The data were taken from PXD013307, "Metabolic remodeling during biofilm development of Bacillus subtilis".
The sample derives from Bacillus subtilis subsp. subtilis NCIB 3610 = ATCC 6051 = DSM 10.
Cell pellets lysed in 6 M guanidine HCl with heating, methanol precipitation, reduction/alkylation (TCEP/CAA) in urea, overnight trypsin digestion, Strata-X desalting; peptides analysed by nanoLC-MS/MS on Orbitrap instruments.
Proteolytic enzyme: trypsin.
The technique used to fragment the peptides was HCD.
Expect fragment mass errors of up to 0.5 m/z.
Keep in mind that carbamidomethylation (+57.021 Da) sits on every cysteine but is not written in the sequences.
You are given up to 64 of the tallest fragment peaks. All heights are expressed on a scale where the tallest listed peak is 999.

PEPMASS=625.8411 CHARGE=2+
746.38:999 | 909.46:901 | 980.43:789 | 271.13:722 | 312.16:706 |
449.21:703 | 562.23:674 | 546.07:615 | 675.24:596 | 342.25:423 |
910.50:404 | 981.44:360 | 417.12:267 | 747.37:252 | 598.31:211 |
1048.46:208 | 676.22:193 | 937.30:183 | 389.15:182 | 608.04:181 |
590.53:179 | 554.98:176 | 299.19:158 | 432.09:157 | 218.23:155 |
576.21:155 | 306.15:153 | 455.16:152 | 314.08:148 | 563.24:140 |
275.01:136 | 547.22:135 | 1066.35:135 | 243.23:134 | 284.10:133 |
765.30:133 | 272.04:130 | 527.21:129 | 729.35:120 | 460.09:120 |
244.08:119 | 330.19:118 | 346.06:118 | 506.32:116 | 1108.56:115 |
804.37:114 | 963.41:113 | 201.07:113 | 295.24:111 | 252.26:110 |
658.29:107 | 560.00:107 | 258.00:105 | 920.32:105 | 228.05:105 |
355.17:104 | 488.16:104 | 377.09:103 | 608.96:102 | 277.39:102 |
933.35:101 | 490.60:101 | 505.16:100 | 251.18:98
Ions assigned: y2 312.16, y3 449.21, y4 562.23, y5 675.24, y6 746.38, y7 909.46, y8 980.43, y9 1108.56, y9++ 554.98, y10++ 590.53, b3 271.13, b4 342.25, b5 505.16, b6 576.21, y5-NH3 658.29, y6-NH3 729.35, b5-NH3 488.16, a4 314.08, y4 isotope 563.24, y5 isotope 676.22, y6 isotope 747.37, y7 isotope 910.50, y8 isotope 981.44
Match: AAQAYALLHHR [secure]
PTMs: none
Chemical formula: C56H87N19O14
Precursor mass error: -0.3 ppm
Bonds covered: 9 of 10
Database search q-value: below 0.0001
Source protein: Uncharacterized protein YeaC (yeaC, P94474)
Residues: 256-266
Protein's organism: Bacillus subtilis
Neutral mass: 1249.668 Da
Order not fixed by the main ion series: H10-R11